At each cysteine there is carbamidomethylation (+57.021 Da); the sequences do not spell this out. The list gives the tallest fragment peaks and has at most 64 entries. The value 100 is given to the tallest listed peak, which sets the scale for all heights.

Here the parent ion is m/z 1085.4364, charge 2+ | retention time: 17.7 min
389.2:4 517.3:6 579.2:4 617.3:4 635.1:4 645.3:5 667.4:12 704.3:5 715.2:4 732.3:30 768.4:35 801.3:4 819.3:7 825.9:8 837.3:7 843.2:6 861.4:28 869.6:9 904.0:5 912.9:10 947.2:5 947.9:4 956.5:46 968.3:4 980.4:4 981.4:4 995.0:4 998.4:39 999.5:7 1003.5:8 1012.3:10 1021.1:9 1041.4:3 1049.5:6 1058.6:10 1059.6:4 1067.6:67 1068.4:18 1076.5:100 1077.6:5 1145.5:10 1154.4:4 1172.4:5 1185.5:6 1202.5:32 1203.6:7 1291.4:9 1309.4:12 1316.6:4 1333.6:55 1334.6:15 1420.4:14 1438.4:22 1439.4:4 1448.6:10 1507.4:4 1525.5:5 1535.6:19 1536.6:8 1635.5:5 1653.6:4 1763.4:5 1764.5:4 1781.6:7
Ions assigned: y_3 +NQK at 389.2, y_4 +Q at 517.3, y_5 +Q at 645.3, y_6 +S at 732.3, y_7 +E at 861.4, y_8 +H at 998.4, y_9 +F at 1145.5, y_10 +G at 1202.5, y_11 +M at 1333.6, y_11 2+ at 667.4, y_12 +D at 1448.6, y_13 +S at 1535.6, y_13 2+ at 768.4, y_14 2+ +D at 825.9, y_15 2+ +S at 869.6, y_16 2+ +S at 912.9, y_17 2+ +S at 956.5, y_18 2+ +E at 1021.1, b_6 at 635.1, b_8 +SD at 837.3, b_9 +M at 968.3, b_11 +GF at 1172.4, b_12 +H at 1309.4, b_13 +E at 1438.4, b_14 +S at 1525.5, b_15 +Q at 1653.6, b_16 +Q at 1781.6, y_6-NH3 at 715.2, y_7-H2O at 843.2, y_8-H2O at 980.4, y_8-NH3 at 981.4, y_10-NH3 at 1185.5, y_11-NH3 at 1316.6, b_6-H2O at 617.3, b_8-H2O at 819.3, b_11-H2O at 1154.4, b_12-H2O at 1291.4, b_13-H2O at 1420.4, b_14-H2O at 1507.4, b_15-H2O at 1635.5, b_18-H2O 2+ at 1003.5, prec-H2O 2+ at 1076.5, y_8 iso1 at 999.5, y_10 iso1 at 1203.6, y_11 iso1 at 1334.6, b_13 iso1 at 1439.4, y_13 iso1 at 1536.6
Putative peptide: EESSSDSDMGFHESQQNQK (prob. 0.99)
Formula: C85H128N26O39S; Mass error: +1.4 ppm; Intensity explained: 80%; Neutral mass: 2168.858 Da

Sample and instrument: Sample conditions: run type: standard; material: synthetic tryptic peptide pool. Note that the data were acquired on Orbitrap Fusion ETD with CID fragmentation. The fragment scans are low resolution (about ±0.5 m/z). The sample consists of synthetic peptides.